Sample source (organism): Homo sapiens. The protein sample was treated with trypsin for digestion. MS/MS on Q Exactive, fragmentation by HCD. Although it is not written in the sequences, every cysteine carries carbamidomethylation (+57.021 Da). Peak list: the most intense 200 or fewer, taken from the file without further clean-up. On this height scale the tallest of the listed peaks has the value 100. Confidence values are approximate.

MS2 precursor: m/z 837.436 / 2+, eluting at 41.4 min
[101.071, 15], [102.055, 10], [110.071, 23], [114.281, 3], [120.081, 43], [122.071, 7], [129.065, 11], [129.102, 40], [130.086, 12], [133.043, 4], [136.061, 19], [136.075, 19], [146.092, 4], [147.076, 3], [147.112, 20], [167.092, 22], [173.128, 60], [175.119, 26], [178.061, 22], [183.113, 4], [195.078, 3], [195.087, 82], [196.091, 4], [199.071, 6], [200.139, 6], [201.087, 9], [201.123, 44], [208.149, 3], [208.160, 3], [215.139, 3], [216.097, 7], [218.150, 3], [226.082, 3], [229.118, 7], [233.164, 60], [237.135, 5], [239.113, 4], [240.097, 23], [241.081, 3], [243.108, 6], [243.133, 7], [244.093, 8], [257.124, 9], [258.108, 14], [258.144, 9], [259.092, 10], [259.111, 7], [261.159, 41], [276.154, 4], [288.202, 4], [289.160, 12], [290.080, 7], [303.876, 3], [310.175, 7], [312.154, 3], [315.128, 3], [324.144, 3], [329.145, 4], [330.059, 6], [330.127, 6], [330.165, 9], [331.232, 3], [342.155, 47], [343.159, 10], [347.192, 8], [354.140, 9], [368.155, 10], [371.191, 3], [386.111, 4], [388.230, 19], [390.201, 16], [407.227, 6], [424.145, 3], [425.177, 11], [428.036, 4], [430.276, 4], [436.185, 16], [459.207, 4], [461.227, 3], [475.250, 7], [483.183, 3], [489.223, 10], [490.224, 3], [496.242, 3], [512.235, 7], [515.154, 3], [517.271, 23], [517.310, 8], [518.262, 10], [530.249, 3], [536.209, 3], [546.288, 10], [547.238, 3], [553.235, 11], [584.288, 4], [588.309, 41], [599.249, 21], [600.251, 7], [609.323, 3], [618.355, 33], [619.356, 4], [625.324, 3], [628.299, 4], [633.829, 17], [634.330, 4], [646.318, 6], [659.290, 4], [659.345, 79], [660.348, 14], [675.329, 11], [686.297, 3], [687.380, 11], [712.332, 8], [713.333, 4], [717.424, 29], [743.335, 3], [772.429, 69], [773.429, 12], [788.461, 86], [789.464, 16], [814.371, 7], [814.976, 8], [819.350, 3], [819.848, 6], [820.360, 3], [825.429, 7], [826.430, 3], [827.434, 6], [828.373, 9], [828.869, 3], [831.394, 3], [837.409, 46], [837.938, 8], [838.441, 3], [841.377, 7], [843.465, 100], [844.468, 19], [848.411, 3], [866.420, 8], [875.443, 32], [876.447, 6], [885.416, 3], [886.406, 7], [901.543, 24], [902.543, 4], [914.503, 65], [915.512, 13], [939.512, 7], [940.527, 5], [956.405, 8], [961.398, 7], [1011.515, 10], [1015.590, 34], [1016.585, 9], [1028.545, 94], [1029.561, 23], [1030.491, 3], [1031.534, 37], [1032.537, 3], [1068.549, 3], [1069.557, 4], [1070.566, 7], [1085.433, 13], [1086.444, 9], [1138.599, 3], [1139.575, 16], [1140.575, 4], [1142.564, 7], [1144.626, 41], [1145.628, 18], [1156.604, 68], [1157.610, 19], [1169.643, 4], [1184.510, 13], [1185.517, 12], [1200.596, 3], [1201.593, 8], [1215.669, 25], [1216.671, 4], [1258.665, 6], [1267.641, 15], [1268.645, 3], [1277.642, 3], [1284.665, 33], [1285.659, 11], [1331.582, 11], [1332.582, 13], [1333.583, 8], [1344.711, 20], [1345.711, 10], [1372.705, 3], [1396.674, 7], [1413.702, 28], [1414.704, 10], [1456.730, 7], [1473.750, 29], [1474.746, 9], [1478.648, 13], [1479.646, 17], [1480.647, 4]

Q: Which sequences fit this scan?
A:
#1 TVTNNLK[Formyl]SLEAQAEK: 90%

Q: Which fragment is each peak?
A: 173.128 [a(2)] | 201.123 [b(2)] | 1144.626 [y(10)] | 129.102 [y(1)-18] | 1031.534 [y(9)] | 875.443 [y(8)] | 1473.750 [y(13)] | 147.112 [y(1)] | 1145.628 [y(10) 13C] | 101.071 [imm(Q)] | 130.086 [y(1)-17] | 675.329 [y(6)] | 102.055 [imm(E)] | 546.288 [y(5)] | 1474.746 [y(13) 13C] | 258.144 [y(2)-18] | 330.165 [y(3)-17] | 347.192 [y(3)] | 475.250 [y(4)] | 1456.730 [y(13)-17] | 1258.665 [y(11)] | 876.447 [y(8) 13C] | 276.154 [y(2)] | 183.113 [b(2)-18] | 625.324 [b(6)-18] | 1372.705 [y(12)] | 1032.537 [y(9) 13C]
Apparently also in the isolation window: FLEQQNAALAAEVNR, 2+, precursor 837.43. Ions: 175.119 [y(1)] | 261.159 [b(2)] | 289.160 [y(2)] | 388.230 [y(3)] | 390.201 [b(3)] | 517.271 [y(4)] | 518.262 [b(4)] | 588.309 [y(5)] | 646.318 [b(5)] | 659.345 [y(6)] | 772.429 [y(7)] | 831.394 [b(7)] | 843.465 [y(8)] | 914.503 [y(9)] | 1028.545 [y(10)] | 1156.604 [y(11)] | 1284.665 [y(12)] | 1413.702 [y(13)]